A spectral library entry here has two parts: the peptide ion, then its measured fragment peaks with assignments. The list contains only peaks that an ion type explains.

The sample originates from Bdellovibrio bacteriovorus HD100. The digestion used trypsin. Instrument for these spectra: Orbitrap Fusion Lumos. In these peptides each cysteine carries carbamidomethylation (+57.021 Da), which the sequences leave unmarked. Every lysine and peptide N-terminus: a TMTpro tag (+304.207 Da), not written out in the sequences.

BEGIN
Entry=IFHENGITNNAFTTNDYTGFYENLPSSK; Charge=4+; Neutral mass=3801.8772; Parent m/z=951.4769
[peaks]
1746.86=0.05 = b13-NH3
1745.88=0.26 = b13-H2O
1116.61=0.07 = b7 13C
1115.62=0.05 = b7
1048.02=0.09 = b16++ 13C
1047.51=0.05 = b16++
1039.00=0.06 = b16-NH3++
882.95=0.07 = b13++ 13C
882.45=0.05 = b13++
873.45=0.06 = b13-H2O++
831.93=0.11 = b12++
831.47=0.06 = b4
758.40=0.27 = b11++
749.88=0.08 = b11-NH3++
722.88=0.15 = b10++
722.44=1.00 = y4
702.42=0.06 = b3
625.38=0.18 = y3
565.37=0.08 = b2
558.31=0.07 = b7++
538.35=0.14 = y2
501.77=0.15 = b6++
451.32=0.23 = y1
418.30=0.07 = b1
407.15=0.07 = internal-YEN
361.72=0.26 = y4++
305.21=0.10 = cleaved tag
293.11=0.05 = internal-YE
136.08=0.13 = imm. Y
END
P(correct): 99%

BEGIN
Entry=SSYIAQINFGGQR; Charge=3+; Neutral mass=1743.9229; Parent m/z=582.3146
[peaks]
990.51=0.11 = y9
973.49=0.04 = y9-NH3
954.52=0.09 = b6
919.47=0.11 = y8
902.45=0.09 = y8-NH3
826.46=0.19 = b5
791.41=0.30 = y7
774.39=0.02 = y7-NH3
755.42=0.38 = b4
727.43=0.07 = a4
678.33=0.51 = y6
661.30=0.08 = y6-NH3
642.34=1.00 = b3
624.33=0.12 = b3-H2O
614.35=0.22 = a3
564.29=0.19 = y5
547.26=0.04 = y5-NH3
479.28=0.29 = b2
461.27=0.08 = b2-H2O
451.28=0.02 = a2
417.22=0.19 = y4
400.19=0.04 = y4-NH3
392.25=0.09 = b1
360.20=0.05 = y3
343.17=0.02 = y3-NH3
305.21=0.04 = cleaved tag
286.15=0.03 = y2-NH3
262.12=0.03 = internal-NF
234.12=0.02 = internal-NF-CO
228.13=0.02 = internal-IN
200.10=0.07 = internal-AQ
175.12=0.07 = y1
136.08=0.10 = imm. Y
END
P(correct): 99%